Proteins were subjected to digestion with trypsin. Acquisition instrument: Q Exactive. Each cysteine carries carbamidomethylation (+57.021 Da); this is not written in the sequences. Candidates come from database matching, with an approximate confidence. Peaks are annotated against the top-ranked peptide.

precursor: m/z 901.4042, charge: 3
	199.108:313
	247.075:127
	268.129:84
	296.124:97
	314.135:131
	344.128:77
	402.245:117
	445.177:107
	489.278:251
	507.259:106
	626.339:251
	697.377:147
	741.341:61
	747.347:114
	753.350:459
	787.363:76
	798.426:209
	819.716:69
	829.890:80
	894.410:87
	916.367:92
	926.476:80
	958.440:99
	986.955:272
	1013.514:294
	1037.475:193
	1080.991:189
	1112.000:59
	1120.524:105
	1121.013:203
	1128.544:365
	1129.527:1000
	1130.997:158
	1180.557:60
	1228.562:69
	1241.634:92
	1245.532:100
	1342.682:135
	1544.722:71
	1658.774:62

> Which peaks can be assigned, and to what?
  402.245 y4
  489.278 y5 +S
  626.339 y6 +H
  697.377 y7 +A
  798.426 y8 +T
  926.476 y9 +Q
  1013.514 y10 +S
  507.259 y10^2
  1128.544 y11 +D
  1241.634 y12 +I
  1342.682 y13 +T
  1544.722 y15 +SD
  1658.774 y16 +N
  829.890 y16^2
  894.410 y17^2 +E
  958.440 y19^2 +GA
  986.955 y20^2 +G
  1037.475 y21^2 +T
  1080.991 y22^2 +S
  1129.527 y23^2 +P
  1228.562 y25^2 +PT
  247.075 b2 +MD
  344.128 b3 +P
  445.177 b4 +T
  1120.524 y23-H2O^2
  1121.013 y23-NH3^2
  199.108 int(PT)
  296.124 int(DPT-H2O)
  314.135 int(DPT)

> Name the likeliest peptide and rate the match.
{"MDPTPSTGGAENSDTIDSQTAHSGGLR": "99%"}

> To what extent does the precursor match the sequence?
theoretical_mz=901.4035; error=+0.8 ppm.

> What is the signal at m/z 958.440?
The ion y19^2 accounts for m/z 958.440: the last 19 residues (GAENSDTIDSQTAHSGGLR), charge 2+.

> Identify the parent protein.
Anti-sigma factor (Partial match) (rshA, Q0RD57), residues 1 to 27.